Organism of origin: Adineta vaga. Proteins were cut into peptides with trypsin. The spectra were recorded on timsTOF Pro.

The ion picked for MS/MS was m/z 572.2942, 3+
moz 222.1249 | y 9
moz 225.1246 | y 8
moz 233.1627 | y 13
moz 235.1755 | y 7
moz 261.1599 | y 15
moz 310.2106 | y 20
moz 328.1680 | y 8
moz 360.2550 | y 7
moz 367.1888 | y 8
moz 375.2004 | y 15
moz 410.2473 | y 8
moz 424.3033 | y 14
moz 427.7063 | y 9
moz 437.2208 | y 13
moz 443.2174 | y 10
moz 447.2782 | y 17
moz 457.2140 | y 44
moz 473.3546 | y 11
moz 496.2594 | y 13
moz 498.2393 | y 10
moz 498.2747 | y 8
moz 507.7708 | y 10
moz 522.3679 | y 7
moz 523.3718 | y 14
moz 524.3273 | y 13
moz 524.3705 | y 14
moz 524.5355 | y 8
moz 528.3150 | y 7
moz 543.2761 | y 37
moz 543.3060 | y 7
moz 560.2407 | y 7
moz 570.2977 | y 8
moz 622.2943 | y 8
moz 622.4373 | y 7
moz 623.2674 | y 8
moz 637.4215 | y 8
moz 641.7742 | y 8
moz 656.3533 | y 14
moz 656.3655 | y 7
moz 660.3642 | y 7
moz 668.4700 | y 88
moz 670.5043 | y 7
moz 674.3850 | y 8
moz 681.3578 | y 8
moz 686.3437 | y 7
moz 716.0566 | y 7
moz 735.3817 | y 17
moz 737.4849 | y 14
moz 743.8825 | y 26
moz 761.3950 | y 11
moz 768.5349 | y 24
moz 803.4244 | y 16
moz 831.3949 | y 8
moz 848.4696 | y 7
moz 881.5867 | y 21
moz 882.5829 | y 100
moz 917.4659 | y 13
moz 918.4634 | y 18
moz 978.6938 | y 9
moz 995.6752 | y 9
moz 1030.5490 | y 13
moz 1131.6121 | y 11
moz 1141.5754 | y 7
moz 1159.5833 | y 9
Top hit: EVPMVEINFLC[Carbamidomethyl]VHK
ID confidence: 99%
Molecular formula: C77H123N19O21S2; Theoretical neutral mass: 1713.8582 Da; Cleavages seen: 8 of 13; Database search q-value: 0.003
Annotation:
moz 222.1249 | y 9 | ion ?
moz 225.1246 | y 8 | ion ?
moz 233.1627 | y 13 | ion ?
moz 235.1755 | y 7 | ion ?
moz 261.1599 | y 15 | ion ?
moz 310.2106 | y 20 | ion ?
moz 328.1680 | y 8 | ion internal VPM
moz 360.2550 | y 7 | ion ?
moz 367.1888 | y 8 | ion ?
moz 375.2004 | y 15 | ion internal INF
moz 410.2473 | y 8 | ion ?
moz 424.3033 | y 14 | ion ?
moz 427.7063 | y 9 | ion ?
moz 437.2208 | y 13 | ion ?
moz 443.2174 | y 10 | ion ?
moz 447.2782 | y 17 | ion ?
moz 457.2140 | y 44 | ion b_4
moz 473.3546 | y 11 | ion ?
moz 496.2594 | y 13 | ion y_12 3+
moz 498.2393 | y 10 | ion ?
moz 498.2747 | y 8 | ion ?
moz 507.7708 | y 10 | ion ?
moz 522.3679 | y 7 | ion ?
moz 523.3718 | y 14 | ion ?
moz 524.3273 | y 13 | ion ?
moz 524.3705 | y 14 | ion ?
moz 524.5355 | y 8 | ion ?
moz 528.3150 | y 7 | ion ?
moz 543.2761 | y 37 | ion y_4
moz 543.3060 | y 7 | ion ?
moz 560.2407 | y 7 | ion ?
moz 570.2977 | y 8 | ion internal PMVEI
moz 622.2943 | y 8 | ion ?
moz 622.4373 | y 7 | ion ?
moz 623.2674 | y 8 | ion ?
moz 637.4215 | y 8 | ion ?
moz 641.7742 | y 8 | ion ?
moz 656.3533 | y 14 | ion y_5
moz 656.3655 | y 7 | ion ?
moz 660.3642 | y 7 | ion ?
moz 668.4700 | y 88 | ion ?
moz 670.5043 | y 7 | ion ?
moz 674.3850 | y 8 | ion ?
moz 681.3578 | y 8 | ion ?
moz 686.3437 | y 7 | ion y_11-H2O 2+
moz 716.0566 | y 7 | ion ?
moz 735.3817 | y 17 | ion ?
moz 737.4849 | y 14 | ion ?
moz 743.8825 | y 26 | ion y_12 2+
moz 761.3950 | y 11 | ion ?
moz 768.5349 | y 24 | ion ?
moz 803.4244 | y 16 | ion y_6
moz 831.3949 | y 8 | ion ?
moz 848.4696 | y 7 | ion ?
moz 881.5867 | y 21 | ion ?
moz 882.5829 | y 100 | ion ?
moz 917.4659 | y 13 | ion y_7
moz 918.4634 | y 18 | ion ?
moz 978.6938 | y 9 | ion ?
moz 995.6752 | y 9 | ion ?
moz 1030.5490 | y 13 | ion y_8
moz 1131.6121 | y 11 | ion ?
moz 1141.5754 | y 7 | ion y_9-H2O
moz 1159.5833 | y 9 | ion y_9